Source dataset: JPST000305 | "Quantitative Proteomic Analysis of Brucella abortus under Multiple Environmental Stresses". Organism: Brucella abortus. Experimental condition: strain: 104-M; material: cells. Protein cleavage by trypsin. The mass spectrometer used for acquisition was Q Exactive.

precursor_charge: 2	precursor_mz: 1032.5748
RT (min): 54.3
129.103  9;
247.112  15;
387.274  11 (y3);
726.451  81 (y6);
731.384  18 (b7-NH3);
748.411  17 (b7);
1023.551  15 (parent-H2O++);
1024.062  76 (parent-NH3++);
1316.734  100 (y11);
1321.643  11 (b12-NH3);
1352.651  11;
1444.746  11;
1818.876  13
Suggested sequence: QAVALHQPHLQDPLEVLR (60%)